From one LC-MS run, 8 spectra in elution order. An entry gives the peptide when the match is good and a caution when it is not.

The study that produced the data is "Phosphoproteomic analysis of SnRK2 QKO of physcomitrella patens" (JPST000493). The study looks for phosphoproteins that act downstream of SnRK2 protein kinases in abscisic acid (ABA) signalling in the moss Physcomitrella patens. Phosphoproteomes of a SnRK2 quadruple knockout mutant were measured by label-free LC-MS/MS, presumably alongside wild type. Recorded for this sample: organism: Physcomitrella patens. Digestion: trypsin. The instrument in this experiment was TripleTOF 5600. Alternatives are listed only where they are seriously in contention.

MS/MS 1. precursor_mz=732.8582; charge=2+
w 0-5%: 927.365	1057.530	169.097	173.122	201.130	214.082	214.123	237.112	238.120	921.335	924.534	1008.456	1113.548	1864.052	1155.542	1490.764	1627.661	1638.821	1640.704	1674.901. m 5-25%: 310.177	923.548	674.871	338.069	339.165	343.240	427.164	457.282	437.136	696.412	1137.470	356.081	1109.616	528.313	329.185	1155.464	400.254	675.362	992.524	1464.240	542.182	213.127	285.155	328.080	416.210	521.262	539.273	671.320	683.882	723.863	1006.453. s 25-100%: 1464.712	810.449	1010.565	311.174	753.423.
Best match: S[Phospho]STVSLGGPAAGGPVK, 0.65; alternatively SS[Phospho]TVSLGGPAAGGPVK, 0.30
Same sequence; the site is what is uncertain.
Neutral mass: 1463.702 Da
Annotated peaks for the first candidate: 1464.712 precursor | 810.449 y10 | 1010.565 y12 | 311.174 int. GGPV | 753.423 y9 | 923.548 y11 | 338.069 b3-H2O | 343.240 y3 | 457.282 y5 | 437.136 b4-H2O | 696.412 y8 | 356.081 b3 | 1109.616 y13 | 528.313 y6 | 400.254 y4 | 542.182 b5 | 683.882 precursor-H3PO4++ | 723.863 precursor-H2O++ | 169.097 int. PA | 1008.456 b11

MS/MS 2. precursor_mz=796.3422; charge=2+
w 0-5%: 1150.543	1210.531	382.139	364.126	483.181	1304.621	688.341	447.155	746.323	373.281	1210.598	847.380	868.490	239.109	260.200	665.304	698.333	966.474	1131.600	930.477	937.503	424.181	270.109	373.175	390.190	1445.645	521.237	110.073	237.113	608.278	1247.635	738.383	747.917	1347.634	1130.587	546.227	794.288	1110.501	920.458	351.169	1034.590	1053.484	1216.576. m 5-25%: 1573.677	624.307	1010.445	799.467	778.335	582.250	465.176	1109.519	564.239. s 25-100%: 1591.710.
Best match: EDHTVYTY[Phospho]IQSR, 0.95
Molecular formula: C66H99N18O26P; Precursor error: -1.1 ppm; Share of listed intensity explained: 22%; Bonds covered: 6 of 11; Neutral mass: 1590.670 Da; Residues the ladder does not order: E1-D2, Y8-R12
Annotated peaks: 1010.445 y7 | 582.250 b5 | 465.176 b4-H2O | 1109.519 y8 | 564.239 b5-H2O | 1210.531 y9 | 382.139 b3 | 364.126 b3-H2O | 483.181 b4 | 746.323 y5 | 847.380 y6 | 665.304 y10-H2O++ | 424.181 y6++ | 110.073 immonium H | 1347.634 y10

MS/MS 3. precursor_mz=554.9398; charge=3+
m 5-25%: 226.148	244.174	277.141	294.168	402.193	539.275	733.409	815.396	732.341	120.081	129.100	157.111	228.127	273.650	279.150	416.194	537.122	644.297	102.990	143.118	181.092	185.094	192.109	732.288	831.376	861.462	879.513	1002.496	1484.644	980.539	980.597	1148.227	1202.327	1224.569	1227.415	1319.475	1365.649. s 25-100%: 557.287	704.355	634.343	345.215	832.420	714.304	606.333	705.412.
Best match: RHS[Phospho]ISAVQFPDTPK, 0.55; alternatively RHSIS[Phospho]AVQFPDTPK, 0.30
Same sequence; the site is what is uncertain.
Neutral mass: 1661.798 Da
Annotated peaks for the first candidate: 557.287 y5 | 704.355 y6 | 634.343 b6-H3PO4 | 345.215 y3 | 832.420 y7 | 714.304 b6-H2O | 277.141 b2-NH3 | 294.168 b2 | 539.275 y5-H2O | 733.409 b7-H3PO4 | 815.396 y7-NH3 | 120.081 immonium F | 129.100 y1-H2O | 279.150 y5++ | 416.194 b7++ | 831.376 b7 | 861.462 b8-H3PO4

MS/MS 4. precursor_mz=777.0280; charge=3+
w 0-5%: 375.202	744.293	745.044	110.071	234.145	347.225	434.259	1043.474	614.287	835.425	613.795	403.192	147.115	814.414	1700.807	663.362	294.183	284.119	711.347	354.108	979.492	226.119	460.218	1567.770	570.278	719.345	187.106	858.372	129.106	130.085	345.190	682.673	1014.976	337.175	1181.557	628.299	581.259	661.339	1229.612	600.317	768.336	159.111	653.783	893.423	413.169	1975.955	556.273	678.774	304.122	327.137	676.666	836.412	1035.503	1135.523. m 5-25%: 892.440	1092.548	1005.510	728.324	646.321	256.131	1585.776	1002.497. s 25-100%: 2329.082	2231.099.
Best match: SVS[Phospho]FKDPASTHSLGGDQTSISK, 0.80; alternatively S[Phospho]VSFKDPASTHSLGGDQTSISK, 0.15
Same sequence; the site is what is uncertain.
Neutral mass: 2328.062 Da
Annotated peaks for the first candidate: 892.440 y9 | 1092.548 y11 | 1005.510 y10 | 646.321 b6-H3PO4 | 256.131 b3-H3PO4 | 1585.776 y16 | 1002.497 b10-H3PO4 | 744.293 b6 | 110.071 immonium H | 234.145 y2 | 347.225 y3 | 434.259 y4 | 835.425 y8 | 613.795 b12-H3PO4++ | 403.192 b4-H3PO4 | 147.115 y1 | 814.414 b8-H3PO4 | 1700.807 y17 | 663.362 y6 | 354.108 b3 | 979.492 y19-H2O++ | 1567.770 y16-H2O | 570.278 b11-H3PO4++ | 187.106 b2 | 130.085 y1-NH3 | 1229.612 y12 | 159.111 a2 | 653.783 b12-H2O++ | 1975.955 y19

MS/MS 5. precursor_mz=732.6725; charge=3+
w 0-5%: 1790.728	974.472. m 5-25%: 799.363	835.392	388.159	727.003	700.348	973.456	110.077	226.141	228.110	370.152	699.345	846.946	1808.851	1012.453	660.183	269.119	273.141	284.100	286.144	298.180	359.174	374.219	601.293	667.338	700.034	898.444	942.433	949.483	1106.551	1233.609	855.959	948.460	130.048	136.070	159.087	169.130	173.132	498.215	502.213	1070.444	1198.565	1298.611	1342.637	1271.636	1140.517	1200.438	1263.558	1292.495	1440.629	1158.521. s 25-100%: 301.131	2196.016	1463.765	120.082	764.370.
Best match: YHSPVTAALWHAS[Phospho]SSFAQR, 0.55; alternatively YHSPVTAALWHASS[Phospho]SFAQR, 0.30; alternatively YHSPVTAALWHASSS[Phospho]FAQR, 0.15
Same sequence; the site is what is uncertain.
Neutral mass: 2194.996 Da
Annotated peaks for the first candidate: 301.131 b2 | 2196.016 precursor | 120.082 immonium F | 764.370 y7-H3PO4 | 835.392 y8-H3PO4 | 388.159 b3 | 727.003 precursor-NH3+++ | 370.152 b3-H2O | 1808.851 y16 | 374.219 y3 | 898.444 b17-H3PO4++ | 948.460 y17++ | 1070.444 y9 | 1271.636 y11-H3PO4 | 1440.629 y12 | 1158.521 y10-H3PO4

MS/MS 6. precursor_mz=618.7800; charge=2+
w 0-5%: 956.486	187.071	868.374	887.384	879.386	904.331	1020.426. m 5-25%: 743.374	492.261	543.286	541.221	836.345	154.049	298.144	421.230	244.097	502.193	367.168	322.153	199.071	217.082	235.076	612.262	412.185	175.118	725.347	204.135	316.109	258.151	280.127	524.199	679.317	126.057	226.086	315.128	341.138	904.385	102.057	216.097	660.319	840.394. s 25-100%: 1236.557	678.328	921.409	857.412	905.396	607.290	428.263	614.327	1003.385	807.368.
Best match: ESVNEADAVM[Oxidation]R, 0.99
Molecular formula: C48H81N15O21S; Precursor error: +0.2 ppm; Share of listed intensity explained: 71%; Bonds covered: 9 of 10; Neutral mass: 1235.545 Da; Residues the ladder does not order: E1-S2
Annotated peaks: 1236.557 precursor | 678.328 y6 | 921.409 y8 | 857.412 y8-CH4SO | 607.290 y5 | 428.263 y4-CH4SO | 614.327 y6-CH4SO | 807.368 y7 | 743.374 y7-CH4SO | 492.261 y4 | 543.286 y5-CH4SO | 541.221 b5-H2O | 298.144 b3-H2O | 421.230 y3 | 322.153 y2 | 199.071 b2-H2O | 217.082 b2 | 612.262 b6-H2O | 412.185 b4-H2O | 175.118 y1 | 315.128 int. NEA | 904.385 y8-NH3 | 102.057 a1 | 660.319 y6-H2O | 956.486 y9-CH4SO

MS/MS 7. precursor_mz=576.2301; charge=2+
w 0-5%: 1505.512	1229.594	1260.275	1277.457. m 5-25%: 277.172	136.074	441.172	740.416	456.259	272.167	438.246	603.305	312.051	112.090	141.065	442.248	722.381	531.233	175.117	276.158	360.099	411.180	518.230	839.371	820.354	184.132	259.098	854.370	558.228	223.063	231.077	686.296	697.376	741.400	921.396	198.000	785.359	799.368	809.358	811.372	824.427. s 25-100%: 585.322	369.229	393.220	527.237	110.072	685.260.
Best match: DDTHFS[Phospho]PPR, 0.99
Molecular formula: C46H67N14O19P; Precursor error: +1.0 ppm; Share of listed intensity explained: 48%; Bonds covered: 5 of 8; Neutral mass: 1150.446 Da; Residues the ladder does not order: H4-S6
Annotated peaks: 585.322 y5-H3PO4 | 369.229 y3 | 527.237 precursor-H3PO4++ | 110.072 immonium H | 685.260 b6-H3PO4 | 272.167 y2 | 438.246 y4-H3PO4 | 722.381 y6-H3PO4 | 175.117 y1 | 820.354 y6 | 921.396 y7

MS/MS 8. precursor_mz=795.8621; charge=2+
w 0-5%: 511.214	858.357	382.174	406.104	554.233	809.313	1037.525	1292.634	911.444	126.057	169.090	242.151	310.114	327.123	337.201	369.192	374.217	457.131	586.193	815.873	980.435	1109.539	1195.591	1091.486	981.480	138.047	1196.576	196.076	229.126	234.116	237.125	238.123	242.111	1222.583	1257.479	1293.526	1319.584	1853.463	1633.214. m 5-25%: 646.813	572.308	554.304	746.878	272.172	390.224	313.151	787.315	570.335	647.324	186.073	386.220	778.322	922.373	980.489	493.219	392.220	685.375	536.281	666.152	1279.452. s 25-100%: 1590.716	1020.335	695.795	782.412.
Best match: LSPSQS[Phospho]EPDLANPR, 0.70; alternatively LSPS[Phospho]QSEPDLANPR, 0.25
Same sequence; the site is what is uncertain.
Neutral mass: 1589.710 Da
Annotated peaks for the first candidate: 1590.716 precursor | 695.795 y12++ | 782.412 y7 | 646.813 y12-H3PO4++ | 746.878 precursor-H3PO4++ | 272.172 y2 | 313.151 int. PSQ | 570.335 y5 | 386.220 y3 | 980.489 y9-H3PO4 | 685.375 y6 | 809.313 b7 | 1292.634 y12-H3PO4 | 911.444 y8 | 369.192 y3-NH3 | 1195.591 y11-H3PO4 | 1293.526 y11